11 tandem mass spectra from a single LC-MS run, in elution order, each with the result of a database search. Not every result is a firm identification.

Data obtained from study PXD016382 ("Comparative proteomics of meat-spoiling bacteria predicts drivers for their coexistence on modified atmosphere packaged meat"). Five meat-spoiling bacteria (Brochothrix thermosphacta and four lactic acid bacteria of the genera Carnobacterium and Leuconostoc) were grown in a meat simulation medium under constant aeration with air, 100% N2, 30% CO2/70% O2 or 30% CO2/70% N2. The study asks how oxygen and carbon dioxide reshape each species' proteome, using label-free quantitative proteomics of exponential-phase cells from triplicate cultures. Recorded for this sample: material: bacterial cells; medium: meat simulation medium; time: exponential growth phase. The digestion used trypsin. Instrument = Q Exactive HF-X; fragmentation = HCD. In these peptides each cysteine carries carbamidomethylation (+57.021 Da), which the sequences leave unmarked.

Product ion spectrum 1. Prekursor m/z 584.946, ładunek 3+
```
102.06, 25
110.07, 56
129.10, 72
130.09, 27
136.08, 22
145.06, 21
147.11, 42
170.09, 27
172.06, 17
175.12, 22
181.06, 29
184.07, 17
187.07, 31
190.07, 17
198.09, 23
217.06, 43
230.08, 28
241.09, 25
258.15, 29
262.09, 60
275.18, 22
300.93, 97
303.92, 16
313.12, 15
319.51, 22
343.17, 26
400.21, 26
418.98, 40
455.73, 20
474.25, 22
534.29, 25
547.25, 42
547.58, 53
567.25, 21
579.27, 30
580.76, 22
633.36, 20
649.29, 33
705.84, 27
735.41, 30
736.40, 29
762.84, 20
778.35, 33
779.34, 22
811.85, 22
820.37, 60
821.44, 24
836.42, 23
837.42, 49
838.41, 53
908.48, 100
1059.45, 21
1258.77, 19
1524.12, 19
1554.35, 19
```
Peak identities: [(102.06, "Imm-E"), (110.07, "Imm-H"), (129.10, "y1-H2O"), (130.09, "y1-NH3"), (147.11, "y1"), (258.15, "y2-NH3"), (275.18, "y2"), (343.17, "b3"), (547.25, "y15(3+)"), (547.58, "y15(3+) isotope"), (579.27, "precursor-NH3(3+)"), (580.76, "y11(2+)"), (649.29, "y12(2+)"), (705.84, "y13(2+)"), (778.35, "y7"), (811.85, "y15-NH3(2+)"), (820.37, "y15(2+)"), (838.41, "b8")]
Ranked matches:
- LN(+0.98)NIHTSGHGGMEEQK, probability 0.70
- LNN(+0.98)IHTSGHGGMEEQK, probability 0.25
The site of the modification is ambiguous.
Taxon: Brochothrix thermosphacta

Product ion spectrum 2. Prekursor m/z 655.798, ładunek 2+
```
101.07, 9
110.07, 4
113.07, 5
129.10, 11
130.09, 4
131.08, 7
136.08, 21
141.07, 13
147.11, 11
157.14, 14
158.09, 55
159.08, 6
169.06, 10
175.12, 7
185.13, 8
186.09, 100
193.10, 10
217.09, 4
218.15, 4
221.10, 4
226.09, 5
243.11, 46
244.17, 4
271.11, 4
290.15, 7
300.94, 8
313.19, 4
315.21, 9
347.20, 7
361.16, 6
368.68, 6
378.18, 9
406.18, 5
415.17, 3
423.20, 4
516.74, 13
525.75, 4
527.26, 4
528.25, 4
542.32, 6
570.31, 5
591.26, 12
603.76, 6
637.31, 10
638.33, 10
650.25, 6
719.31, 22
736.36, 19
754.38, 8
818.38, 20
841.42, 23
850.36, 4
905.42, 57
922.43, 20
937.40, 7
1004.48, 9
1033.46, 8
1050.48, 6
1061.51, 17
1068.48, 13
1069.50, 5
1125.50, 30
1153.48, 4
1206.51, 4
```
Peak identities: [(129.10, "y1-H2O"), (130.09, "y1-NH3"), (136.08, "Imm-Y"), (147.11, "y1"), (158.09, "a2"), (169.06, "b2-NH3"), (186.09, "b2"), (193.10, "GY-CO internal"), (221.10, "GY internal"), (226.09, "b3-NH3"), (243.11, "b3"), (347.20, "y3"), (378.18, "a4"), (406.18, "b4"), (719.31, "y7"), (754.38, "y8-CH4SO"), (818.38, "y8"), (841.42, "y9-CH4SO"), (905.42, "y9"), (1004.48, "y10-CH4SO"), (1061.51, "y11-CH4SO"), (1068.48, "y10"), (1125.50, "y11")]
Ranked matches:
- NAGYSVD(-18.01)GAM(+15.99)AEK, probability 0.85
Calculated monoisotopic mass: 1309.5609 Da

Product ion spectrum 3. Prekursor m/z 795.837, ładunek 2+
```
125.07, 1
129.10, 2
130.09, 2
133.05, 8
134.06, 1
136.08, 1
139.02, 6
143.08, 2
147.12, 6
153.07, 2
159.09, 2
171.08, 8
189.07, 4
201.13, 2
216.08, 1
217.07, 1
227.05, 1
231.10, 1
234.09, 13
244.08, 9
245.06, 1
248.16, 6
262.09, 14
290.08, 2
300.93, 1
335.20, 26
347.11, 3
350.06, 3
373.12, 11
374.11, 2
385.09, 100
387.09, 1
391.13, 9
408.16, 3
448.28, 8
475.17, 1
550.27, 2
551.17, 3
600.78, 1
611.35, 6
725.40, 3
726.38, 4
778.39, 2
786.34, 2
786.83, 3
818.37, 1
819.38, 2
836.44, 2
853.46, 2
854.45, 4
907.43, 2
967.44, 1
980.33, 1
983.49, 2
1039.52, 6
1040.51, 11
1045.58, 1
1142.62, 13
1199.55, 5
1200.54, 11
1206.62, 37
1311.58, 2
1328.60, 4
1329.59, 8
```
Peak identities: [(129.10, "y1-H2O"), (130.09, "y1-NH3"), (133.05, "a1"), (136.08, "Imm-Y"), (147.12, "y1"), (234.09, "a2"), (244.08, "b2-H2O"), (248.16, "y2"), (262.09, "b2"), (335.20, "y3"), (347.11, "ECG internal"), (373.12, "b3-H2O"), (391.13, "b3"), (448.28, "y4"), (475.17, "CGEQ internal"), (551.17, "b4"), (611.35, "y5"), (726.38, "y6"), (786.83, "precursor-H2O(2+)"), (854.45, "y7"), (980.33, "b8"), (983.49, "y8"), (1040.51, "y9"), (1200.54, "y10"), (1311.58, "y11-H2O"), (1329.59, "y11")]
Ranked matches:
- CTECGEQN(+0.98)YISTK, probability 0.85
- CTECGEQ(+0.98)NYISTK, probability 0.10
The site of the modification is ambiguous.
Calculated monoisotopic mass: 1589.6338 Da | Taxon: Brochothrix thermosphacta

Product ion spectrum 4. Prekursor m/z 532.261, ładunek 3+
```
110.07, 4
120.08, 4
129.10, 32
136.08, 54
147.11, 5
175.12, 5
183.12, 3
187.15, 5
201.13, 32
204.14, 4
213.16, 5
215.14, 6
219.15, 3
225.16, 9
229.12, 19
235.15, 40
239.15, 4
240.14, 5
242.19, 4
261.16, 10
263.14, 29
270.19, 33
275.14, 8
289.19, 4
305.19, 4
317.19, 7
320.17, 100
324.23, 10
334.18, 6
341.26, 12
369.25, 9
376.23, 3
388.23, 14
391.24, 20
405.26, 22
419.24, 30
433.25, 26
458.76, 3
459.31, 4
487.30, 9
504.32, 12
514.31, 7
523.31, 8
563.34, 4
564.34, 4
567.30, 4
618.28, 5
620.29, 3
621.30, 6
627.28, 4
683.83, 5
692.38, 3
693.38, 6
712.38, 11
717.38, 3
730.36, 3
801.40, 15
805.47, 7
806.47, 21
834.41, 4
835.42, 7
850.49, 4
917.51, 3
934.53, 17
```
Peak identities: [(110.07, "Imm-H"), (120.08, "Imm-F"), (129.10, "y1-H2O"), (136.08, "Imm-Y"), (147.11, "y1"), (201.13, "a2"), (204.14, "y2"), (229.12, "b2"), (305.19, "y3"), (618.28, "y11-H2O(2+)"), (627.28, "y11(2+)"), (683.83, "y12(2+)"), (712.38, "y6")]
Ranked matches:
- VEIS(+27.99)SDSHPFYTGK, probability 0.15
- VEISSDS(+27.99)HPFYTGK, probability 0.15
- VEISS(+27.99)DSHPFYTGK, probability 0.10
The site of the modification is ambiguous.

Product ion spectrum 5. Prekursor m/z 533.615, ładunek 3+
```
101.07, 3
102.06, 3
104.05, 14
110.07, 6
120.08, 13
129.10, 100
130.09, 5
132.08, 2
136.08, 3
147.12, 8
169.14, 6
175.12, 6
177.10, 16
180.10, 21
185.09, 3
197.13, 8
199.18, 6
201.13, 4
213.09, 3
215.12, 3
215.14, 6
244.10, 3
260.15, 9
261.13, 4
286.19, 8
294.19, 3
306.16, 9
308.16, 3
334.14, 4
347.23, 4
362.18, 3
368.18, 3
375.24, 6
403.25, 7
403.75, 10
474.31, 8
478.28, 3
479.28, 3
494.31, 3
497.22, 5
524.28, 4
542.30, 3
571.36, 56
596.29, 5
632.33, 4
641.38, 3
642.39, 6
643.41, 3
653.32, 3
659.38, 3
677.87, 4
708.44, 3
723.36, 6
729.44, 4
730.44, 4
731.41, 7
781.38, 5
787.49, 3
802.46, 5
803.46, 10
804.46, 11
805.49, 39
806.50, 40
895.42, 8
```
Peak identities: [(101.07, "Imm-Q"), (102.06, "Imm-E"), (104.05, "Imm-M"), (110.07, "Imm-H"), (175.12, "y1"), (286.19, "y5(2+)"), (368.18, "b3"), (375.24, "y3"), (474.31, "y4"), (497.22, "b4"), (571.36, "y5"), (596.29, "b5"), (653.32, "b6"), (781.38, "b7"), (895.42, "b8")]
Ranked matches:
- VMHEVGQNMPVSLR selected as M+2, probability 0.99
Calculated monoisotopic mass: 1595.7912 Da | Taxon: Brochothrix thermosphacta

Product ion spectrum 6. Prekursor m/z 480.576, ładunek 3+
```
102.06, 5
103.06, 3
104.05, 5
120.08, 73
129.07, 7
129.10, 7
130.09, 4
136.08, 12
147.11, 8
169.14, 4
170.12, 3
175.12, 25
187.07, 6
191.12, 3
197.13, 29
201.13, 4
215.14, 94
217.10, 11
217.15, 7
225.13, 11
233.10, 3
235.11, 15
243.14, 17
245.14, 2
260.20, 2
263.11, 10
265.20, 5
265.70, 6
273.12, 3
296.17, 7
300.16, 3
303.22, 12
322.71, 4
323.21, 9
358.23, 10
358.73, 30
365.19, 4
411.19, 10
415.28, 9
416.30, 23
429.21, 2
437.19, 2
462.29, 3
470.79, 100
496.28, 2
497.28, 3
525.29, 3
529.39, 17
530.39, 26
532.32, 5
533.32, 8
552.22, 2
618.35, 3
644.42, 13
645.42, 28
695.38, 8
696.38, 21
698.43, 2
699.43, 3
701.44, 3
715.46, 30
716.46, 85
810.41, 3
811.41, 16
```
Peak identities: none made
Ranked matches: unidentified

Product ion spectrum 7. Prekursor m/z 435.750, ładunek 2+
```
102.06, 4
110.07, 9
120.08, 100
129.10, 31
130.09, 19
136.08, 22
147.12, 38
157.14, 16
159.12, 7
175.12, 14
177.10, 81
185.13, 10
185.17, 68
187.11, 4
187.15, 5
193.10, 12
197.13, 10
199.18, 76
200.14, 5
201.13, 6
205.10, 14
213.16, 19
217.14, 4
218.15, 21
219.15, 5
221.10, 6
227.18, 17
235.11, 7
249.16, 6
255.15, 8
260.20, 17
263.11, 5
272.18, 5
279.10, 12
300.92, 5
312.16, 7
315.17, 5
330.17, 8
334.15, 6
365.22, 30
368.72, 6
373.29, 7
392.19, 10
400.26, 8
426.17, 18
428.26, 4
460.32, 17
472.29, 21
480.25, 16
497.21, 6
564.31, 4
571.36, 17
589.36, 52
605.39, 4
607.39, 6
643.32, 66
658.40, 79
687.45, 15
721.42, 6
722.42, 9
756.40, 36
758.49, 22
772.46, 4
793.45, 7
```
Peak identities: [(120.08, "Imm-F"), (129.10, "y1-H2O"), (130.09, "y1-NH3"), (136.08, "Imm-Y"), (147.12, "y1"), (199.18, "a2"), (200.14, "y2-H2O"), (201.13, "y2-NH3"), (218.15, "y2"), (227.18, "b2"), (334.15, "DFA internal"), (365.22, "y3"), (392.19, "LYD internal"), (426.17, "YDF internal"), (480.25, "y4"), (497.21, "YDFA internal"), (643.32, "y5"), (756.40, "y6")]
Ranked matches:
- ILYDFAK selected as M+1, probability 0.99
Calculated monoisotopic mass: 868.4695 Da | Taxon: Brochothrix thermosphacta

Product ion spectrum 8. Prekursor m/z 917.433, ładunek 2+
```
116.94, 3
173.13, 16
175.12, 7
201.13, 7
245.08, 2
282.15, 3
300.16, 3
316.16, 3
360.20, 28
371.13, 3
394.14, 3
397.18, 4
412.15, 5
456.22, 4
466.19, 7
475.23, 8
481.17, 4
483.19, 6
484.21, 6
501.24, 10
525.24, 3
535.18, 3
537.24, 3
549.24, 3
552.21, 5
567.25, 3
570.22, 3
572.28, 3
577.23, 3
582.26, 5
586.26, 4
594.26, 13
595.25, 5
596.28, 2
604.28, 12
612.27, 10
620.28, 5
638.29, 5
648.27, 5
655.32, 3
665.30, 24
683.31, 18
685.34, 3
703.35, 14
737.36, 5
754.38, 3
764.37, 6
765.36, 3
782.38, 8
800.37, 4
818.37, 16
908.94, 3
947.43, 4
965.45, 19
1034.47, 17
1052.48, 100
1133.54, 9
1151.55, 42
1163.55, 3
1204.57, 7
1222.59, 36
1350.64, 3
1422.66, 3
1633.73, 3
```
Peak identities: [(173.13, "a2"), (175.12, "y1"), (201.13, "b2"), (245.08, "ED internal"), (316.16, "b3"), (360.20, "y3"), (397.18, "LDE(-18.01)G internal"), (412.15, "DE(-18.01)GQ internal"), (456.22, "a5"), (466.19, "b5-H2O"), (475.23, "y4"), (484.21, "b5"), (586.26, "y5-H2O"), (594.26, "b6-H2O"), (604.28, "y5"), (612.27, "b6"), (655.32, "a7"), (665.30, "b7-H2O"), (683.31, "b7"), (703.35, "y6"), (754.38, "a8"), (764.37, "b8-H2O"), (765.36, "b8-NH3"), (782.38, "b8"), (800.37, "y7-H2O"), (818.37, "y7"), (947.43, "y8-H2O"), (965.45, "y8"), (1034.47, "y9-H2O"), (1052.48, "y9"), (1133.54, "y10-H2O"), (1151.55, "y10"), (1204.57, "y11-H2O"), (1222.59, "y11"), (1350.64, "y12"), (1633.73, "y15")]
Ranked matches:
- SLDE(-18.01)GQAVSFDVEDGQR, probability 0.75
- SLD(-18.01)EGQAVSFDVEDGQR, probability 0.10
The site of the modification is ambiguous.
Taxon: Brochothrix thermosphacta

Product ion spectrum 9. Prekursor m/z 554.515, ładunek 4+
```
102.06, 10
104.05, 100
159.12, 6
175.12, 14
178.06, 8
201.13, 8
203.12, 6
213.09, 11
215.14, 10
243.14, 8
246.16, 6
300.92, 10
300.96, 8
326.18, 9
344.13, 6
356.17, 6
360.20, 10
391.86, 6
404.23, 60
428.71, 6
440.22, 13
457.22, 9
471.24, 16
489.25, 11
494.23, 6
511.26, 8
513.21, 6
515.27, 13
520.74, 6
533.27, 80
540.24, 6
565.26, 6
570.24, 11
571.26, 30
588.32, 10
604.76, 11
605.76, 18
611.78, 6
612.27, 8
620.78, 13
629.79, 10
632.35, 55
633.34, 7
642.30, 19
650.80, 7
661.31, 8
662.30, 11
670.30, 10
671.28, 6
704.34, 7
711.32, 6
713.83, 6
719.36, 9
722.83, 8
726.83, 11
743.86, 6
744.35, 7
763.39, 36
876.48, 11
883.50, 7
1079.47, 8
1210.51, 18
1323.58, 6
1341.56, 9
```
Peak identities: [(102.06, "Imm-E"), (104.05, "Imm-M"), (175.12, "y1"), (213.09, "PD internal"), (246.16, "y2"), (326.18, "PDL internal"), (344.13, "b3"), (404.23, "y4"), (440.22, "PDLN internal"), (457.22, "b4"), (511.26, "PDLNA internal"), (515.27, "y5-H2O"), (533.27, "y5"), (571.26, "b5"), (632.35, "y6"), (642.30, "b6"), (711.32, "b7-H2O"), (743.86, "y14(2+)"), (744.35, "y14(2+) isotope"), (763.39, "y7"), (876.48, "y8")]
Ranked matches:
- MPDLNASSVEAAMLMVEGTAR and a sodium ion in place of a proton (+21.982 Da), position not fixed by the fragments, probability 0.90
Taxon: Brochothrix thermosphacta

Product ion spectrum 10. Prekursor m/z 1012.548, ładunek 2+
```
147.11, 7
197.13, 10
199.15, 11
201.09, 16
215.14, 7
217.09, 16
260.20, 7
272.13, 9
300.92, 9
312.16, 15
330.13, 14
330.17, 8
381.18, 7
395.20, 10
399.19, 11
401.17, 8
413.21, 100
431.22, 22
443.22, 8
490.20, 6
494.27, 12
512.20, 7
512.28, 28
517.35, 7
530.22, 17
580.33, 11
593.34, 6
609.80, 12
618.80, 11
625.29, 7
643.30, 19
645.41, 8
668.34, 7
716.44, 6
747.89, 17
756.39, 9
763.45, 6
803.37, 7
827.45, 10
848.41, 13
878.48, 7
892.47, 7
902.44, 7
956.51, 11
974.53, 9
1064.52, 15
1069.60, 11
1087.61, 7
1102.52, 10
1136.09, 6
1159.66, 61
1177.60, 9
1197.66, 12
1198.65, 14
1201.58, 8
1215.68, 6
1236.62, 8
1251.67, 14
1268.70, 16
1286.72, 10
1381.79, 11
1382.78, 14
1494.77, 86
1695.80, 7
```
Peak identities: none made
Ranked matches: no peptide assigned

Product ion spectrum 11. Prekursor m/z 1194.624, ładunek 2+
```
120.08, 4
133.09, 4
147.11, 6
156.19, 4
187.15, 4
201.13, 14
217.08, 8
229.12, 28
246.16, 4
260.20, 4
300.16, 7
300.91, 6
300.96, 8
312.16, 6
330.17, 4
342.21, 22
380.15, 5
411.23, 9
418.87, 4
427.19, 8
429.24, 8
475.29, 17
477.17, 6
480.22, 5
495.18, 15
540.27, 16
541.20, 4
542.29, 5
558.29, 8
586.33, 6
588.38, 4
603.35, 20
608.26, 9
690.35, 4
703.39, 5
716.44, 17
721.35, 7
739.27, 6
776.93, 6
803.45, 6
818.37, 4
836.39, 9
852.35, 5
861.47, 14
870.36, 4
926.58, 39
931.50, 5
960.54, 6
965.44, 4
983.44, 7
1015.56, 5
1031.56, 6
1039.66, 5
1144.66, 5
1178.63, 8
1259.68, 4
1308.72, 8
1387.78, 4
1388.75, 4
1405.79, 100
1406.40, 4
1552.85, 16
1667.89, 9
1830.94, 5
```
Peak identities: [(120.08, "Imm-F"), (147.11, "y1"), (201.13, "a2"), (217.08, "SE internal"), (229.12, "b2"), (260.20, "y2"), (312.16, "LSE-H2O internal"), (330.17, "LSE internal"), (342.21, "b3"), (380.15, "SEY internal"), (411.23, "b4-H2O"), (429.24, "b4"), (475.29, "y5"), (480.22, "PGD(-18.01)DI internal"), (495.18, "SEYD internal"), (540.27, "b5-H2O"), (558.29, "b5"), (586.33, "y6-NH3"), (603.35, "y6"), (716.44, "y7"), (721.35, "b6"), (776.93, "y15(2+)"), (818.37, "b7-H2O"), (926.58, "y9"), (965.44, "b8-H2O"), (983.44, "b8"), (1039.66, "y10"), (1308.72, "y13"), (1387.78, "y14-H2O"), (1388.75, "y14-NH3"), (1405.79, "y14"), (1552.85, "y15"), (1667.89, "y16"), (1830.94, "y17")]
Ranked matches:
- DLLSEYDFPGD(-18.01)DIPIIQGSALK, probability 0.45
- DLLSEYDFPGDD(-18.01)IPIIQGSALK, probability 0.45
The site of the modification is ambiguous.
Taxon: Brochothrix thermosphacta